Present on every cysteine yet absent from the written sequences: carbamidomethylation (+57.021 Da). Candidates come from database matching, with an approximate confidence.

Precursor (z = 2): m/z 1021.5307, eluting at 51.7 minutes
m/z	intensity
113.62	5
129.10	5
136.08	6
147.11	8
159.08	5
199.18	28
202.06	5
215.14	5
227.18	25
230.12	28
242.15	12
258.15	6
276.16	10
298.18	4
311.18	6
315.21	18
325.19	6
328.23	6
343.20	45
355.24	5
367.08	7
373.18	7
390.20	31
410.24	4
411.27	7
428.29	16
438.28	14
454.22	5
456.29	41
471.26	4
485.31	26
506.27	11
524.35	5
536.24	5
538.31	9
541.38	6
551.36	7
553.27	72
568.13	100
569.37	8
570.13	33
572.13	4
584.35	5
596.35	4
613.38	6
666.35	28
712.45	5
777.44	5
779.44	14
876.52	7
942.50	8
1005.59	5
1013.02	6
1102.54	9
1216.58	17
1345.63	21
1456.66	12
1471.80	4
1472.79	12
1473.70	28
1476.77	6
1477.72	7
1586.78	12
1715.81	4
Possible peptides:
#1 ILTGAIQENCYLIYNEK 99%
PTMs: only the fixed ones | Elemental formula: C91H144N22O29S | Theoretical neutral mass: 2041.0190 Da | Precursor error: +13.6 ppm | Backbone bonds with an ion: 14 of 16 | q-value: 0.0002 | Protein: MBL fold metallo-hydrolase (RAK27_09310, A0AAW9JZ04) | Location: 7-23 | Species: Carnobacterium maltaromaticum | Measured neutral mass: 2041.047 Da
Assignments:
- 129.10: y1-H2O
- 136.08: Y immonium
- 147.11: y1
- 159.08: internal TG
- 199.18: a2
- 215.14: internal LT
- 227.18: b2
- 230.12: internal TGA
- 242.15: internal IQ
- 258.15: y2-H2O
- 276.16: y2
- 328.23: b3
- 343.20: internal LTGA
- 373.18: y3-NH3
- 390.20: y3
- 428.29: a5
- 438.28: b5-H2O
- 456.29: b5
- 536.24: y4-NH3
- 541.38: a6
- 551.36: b6-H2O
- 553.27: y4
- 569.37: b6
- 666.35: y5
- 779.44: y6
- 942.50: y7
- 1013.02: prec-NH3++
- 1102.54: y8
- 1216.58: y9
- 1345.63: y10
- 1456.66: y11-NH3
- 1586.78: y12

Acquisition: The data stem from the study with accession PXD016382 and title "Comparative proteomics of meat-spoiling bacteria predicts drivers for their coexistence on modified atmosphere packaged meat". Conditions of this sample: material: bacterial cells; medium: meat simulation medium; time: exponential growth phase. Enzymatic digestion was performed using trypsin. MS2 spectra: HCD, acquired on Q Exactive HF-X.